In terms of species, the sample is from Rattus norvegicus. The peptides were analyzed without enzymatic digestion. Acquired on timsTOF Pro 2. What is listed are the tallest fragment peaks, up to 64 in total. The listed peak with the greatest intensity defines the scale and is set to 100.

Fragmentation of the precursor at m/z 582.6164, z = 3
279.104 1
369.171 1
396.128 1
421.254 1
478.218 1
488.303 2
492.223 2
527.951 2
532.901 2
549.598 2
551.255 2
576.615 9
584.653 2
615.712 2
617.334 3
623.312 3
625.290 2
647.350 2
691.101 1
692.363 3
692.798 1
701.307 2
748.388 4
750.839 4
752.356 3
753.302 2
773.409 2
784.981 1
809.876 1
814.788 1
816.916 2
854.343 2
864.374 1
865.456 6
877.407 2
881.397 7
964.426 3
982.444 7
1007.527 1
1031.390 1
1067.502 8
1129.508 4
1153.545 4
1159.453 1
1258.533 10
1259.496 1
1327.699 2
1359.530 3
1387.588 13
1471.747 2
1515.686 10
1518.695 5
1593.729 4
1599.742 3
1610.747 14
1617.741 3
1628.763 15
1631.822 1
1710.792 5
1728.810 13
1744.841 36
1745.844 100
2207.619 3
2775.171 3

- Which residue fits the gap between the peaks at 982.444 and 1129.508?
  Subtraction gives 147.064, which matches the residue mass of phenylalanine (F) (147.068).

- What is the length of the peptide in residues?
  Peptide length = 14 residues.

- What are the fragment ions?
  488.303 → y4
617.334 → y5
865.456 → y7
1518.695 → y12
1617.741 → y13
623.312 → b5
752.356 → b6
881.397 → b7
982.444 → b8
1129.508 → b9
1258.533 → b10
1387.588 → b11
1515.686 → b12
1628.763 → b13
750.839 → y12-H2O^2+
1599.742 → y13-H2O
864.374 → b7-NH3
964.426 → b8-H2O
1610.747 → b13-H2O
576.615 → parent-H2O^3+
1745.844 → parent

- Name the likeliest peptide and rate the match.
  KVEEHEETFEEKLV
Confidence: 0.99